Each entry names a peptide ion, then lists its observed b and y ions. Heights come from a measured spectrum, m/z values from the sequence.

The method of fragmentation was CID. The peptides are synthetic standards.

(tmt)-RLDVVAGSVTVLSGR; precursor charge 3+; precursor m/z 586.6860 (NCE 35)
(175.12, 2%) y1
(193.64, 5%) b1^2
(232.14, 1%) y2
(250.18, 2%) b2^2
(307.69, 100%) b3^2
(316.69, 1%) y6^2
(319.17, 9%) y3
(357.23, 17%) b4^2
(366.22, 1%) y7^2
(386.27, 5%) b1
(406.76, 28%) b5^2
(409.74, 2%) y8^2
(432.26, 28%) y4
(438.25, 1%) y9^2
(442.28, 29%) b6^2
(470.79, 20%) b7^2
(499.36, 8%) b2
(514.31, 41%) b8^2
(523.30, 30%) y11^2
(531.32, 28%) y5
(563.84, 30%) b9^2
(572.84, 43%) y12^2
(614.38, 34%) b3
(630.35, 3%) y13^2
(632.37, 56%) y6
(663.90, 34%) b11^2
(686.89, 4%) y14^2
(713.45, 7%) b4
(720.44, 14%) b12^2
(731.44, 18%) y7
(763.96, 6%) b13^2
(792.47, 10%) b14^2
(812.52, 11%) b5
(818.47, 8%) y8
(875.49, 26%) y9
(883.56, 4%) b6
(940.58, 4%) b7
(946.53, 14%) y10
(1027.61, 5%) b8
(1045.60, 6%) y11
(1126.68, 3%) b9
(1144.67, 16%) y12
(1227.73, 1%) b10

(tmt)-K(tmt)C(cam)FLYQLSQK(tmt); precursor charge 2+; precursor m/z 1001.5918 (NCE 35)
(376.28, 46%) y1
(498.29, 3%) y6^2
(504.33, 42%) y2
(585.84, 17%) b5^2
(587.43, 56%) b1
(591.37, 81%) y3
(628.37, 2%) y8^2
(649.87, 26%) b6^2
(704.45, 54%) y4
(706.41, 16%) b7^2
(747.46, 16%) b2
(749.93, 13%) b8^2
(813.96, 11%) b9^2
(832.51, 52%) y5
(894.53, 49%) b3
(995.57, 17%) y6
(1007.61, 43%) b4
(1108.66, 31%) y7
(1170.67, 69%) b5
(1255.72, 35%) y8
(1298.73, 83%) b6
(1411.82, 88%) b7
(1415.76, 100%) y9
(1498.85, 39%) b8
(1626.91, 53%) b9

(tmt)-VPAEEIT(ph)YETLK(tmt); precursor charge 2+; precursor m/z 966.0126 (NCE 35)
(329.24, 39%) b1
(376.28, 42%) y1
(426.29, 2%) b2
(489.36, 14%) y2
(497.33, 4%) b3
(588.81, 4%) y7^2
(590.41, 24%) y3
(626.37, 14%) b4
(653.33, 3%) y8^2
(717.85, 2%) y9^2
(719.45, 23%) y4
(753.37, 34%) y10^2
(755.41, 20%) b5
(801.90, 20%) y11^2
(868.50, 100%) b6
(882.51, 56%) y5
(1049.51, 2%) b7
(1063.53, 5%) y6
(1176.61, 5%) y7
(1212.58, 3%) b8
(1305.65, 2%) y8
(1341.62, 8%) b9
(1434.70, 2%) y9
(1442.67, 2%) b10
(1505.73, 57%) y10
(1555.75, 3%) b11
(1602.79, 28%) y11

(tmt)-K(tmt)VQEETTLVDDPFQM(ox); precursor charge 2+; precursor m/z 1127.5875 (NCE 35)
(441.18, 3%) y3
(538.23, 42%) y4
(587.43, 12%) b1
(637.87, 12%) b7^2
(653.26, 12%) y5
(686.50, 6%) b2
(694.41, 21%) b8^2
(743.95, 22%) b9^2
(768.29, 5%) y6
(801.46, 33%) b10^2
(814.56, 6%) b3
(858.97, 100%) b11^2
(867.36, 8%) y7
(907.50, 11%) b12^2
(943.60, 10%) b4
(980.44, 18%) y8
(1045.06, 77%) b14^2
(1072.64, 14%) b5
(1081.49, 3%) y9
(1173.69, 11%) b6
(1182.53, 2%) y10
(1274.74, 16%) b7
(1387.82, 33%) b8
(1486.89, 49%) b9
(1601.92, 39%) b10
(1716.94, 73%) b11
(1961.06, 4%) b13

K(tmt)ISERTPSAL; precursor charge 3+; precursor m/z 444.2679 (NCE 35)
(132.10, 3%) y1
(203.14, 3%) y2
(279.69, 2%) b3^2
(322.69, 1%) y6^2
(344.22, 2%) b4^2
(387.22, 6%) y4
(422.27, 8%) b5^2
(430.73, 17%) y8^2
(471.35, 11%) b2
(472.79, 9%) b6^2
(564.83, 16%) b8^2
(600.35, 100%) b9^2
(644.37, 1%) y6
(773.42, 1%) y7
(860.45, 2%) y8

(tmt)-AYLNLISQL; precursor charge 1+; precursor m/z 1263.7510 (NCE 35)
(464.27, 8%) b2
(577.35, 12%) b3
(691.40, 37%) b4
(804.48, 73%) b5
(917.57, 100%) b6
(963.55, 1%) y8
(1004.60, 31%) b7
(1132.66, 34%) b8

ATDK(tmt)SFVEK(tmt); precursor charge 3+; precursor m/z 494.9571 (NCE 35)
(173.09, 12%) b2
(188.64, 3%) y1^2
(253.16, 2%) y2^2
(288.12, 4%) b3
(302.70, 10%) y3^2
(323.19, 6%) b4^2
(366.71, 6%) b5^2
(376.28, 55%) y1
(419.75, 7%) y5^2
(440.24, 33%) b6^2
(505.32, 79%) y2
(554.30, 13%) b8^2
(598.38, 5%) y6^2
(604.39, 100%) y3
(645.38, 10%) b4
(655.89, 8%) y7^2
(732.41, 9%) b5
(751.46, 8%) y4
(838.49, 5%) y5
(879.48, 6%) b6

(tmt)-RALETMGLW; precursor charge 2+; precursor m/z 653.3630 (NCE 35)
(205.10, 6%) y1
(318.18, 4%) y2
(350.22, 6%) b4^2
(375.20, 2%) y3
(386.27, 3%) b1
(400.75, 5%) b5^2
(457.31, 3%) b2
(466.27, 10%) b6^2
(494.78, 81%) b7^2
(506.24, 2%) y4
(551.32, 100%) b8^2
(570.39, 4%) b3
(607.29, 2%) y5
(699.44, 10%) b4
(800.48, 3%) b5
(920.45, 1%) y8
(931.52, 9%) b6
(988.54, 29%) b7
(1101.63, 25%) b8

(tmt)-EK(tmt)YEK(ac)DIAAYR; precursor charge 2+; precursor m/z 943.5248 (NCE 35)
(338.18, 3%) y2
(359.21, 6%) b1
(409.22, 3%) y3
(480.26, 5%) y4
(504.26, 2%) y8^2
(589.84, 4%) b5^2
(593.34, 100%) y5
(647.36, 40%) b6^2
(703.90, 9%) b7^2
(708.37, 5%) y6
(716.47, 10%) b2
(739.42, 33%) b8^2
(764.42, 27%) y10^2
(774.94, 8%) b9^2
(878.47, 14%) y7
(879.53, 27%) b3
(1007.52, 4%) y8
(1008.58, 19%) b4
(1170.58, 6%) y9
(1178.68, 5%) b5
(1293.71, 52%) b6
(1406.79, 2%) b7
(1477.83, 1%) b8
(1527.84, 1%) y10
(1711.93, 4%) b10

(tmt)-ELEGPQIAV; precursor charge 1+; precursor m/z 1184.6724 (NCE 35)
(359.21, 5%) b1
(472.30, 10%) b2
(601.34, 45%) b3
(658.36, 22%) b4
(755.41, 3%) b5
(826.47, 3%) y8
(883.47, 53%) b6
(996.56, 100%) b7
(1067.59, 82%) b8

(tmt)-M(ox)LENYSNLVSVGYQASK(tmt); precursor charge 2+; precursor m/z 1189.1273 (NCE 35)
(376.28, 6%) y1
(377.21, 3%) b1
(463.31, 11%) y2
(490.29, 2%) b2
(534.34, 12%) y3
(619.33, 5%) b3
(662.40, 11%) y4
(733.38, 5%) b4
(825.47, 10%) y5
(882.49, 91%) y6
(896.44, 9%) b5
(981.56, 24%) y7
(983.47, 6%) b6
(1001.03, 2%) y16^2
(1068.59, 100%) y8
(1097.51, 9%) b7
(1167.66, 23%) y9
(1210.60, 18%) b8
(1280.74, 14%) y10
(1309.67, 38%) b9
(1394.78, 13%) y11
(1396.70, 11%) b10
(1481.82, 23%) y12
(1495.77, 6%) b11
(1552.79, 3%) b12
(1644.88, 8%) y13
(1715.85, 3%) b13
(1758.92, 13%) y14
(1843.91, 3%) b14
(1887.96, 4%) y15
(1914.95, 2%) b15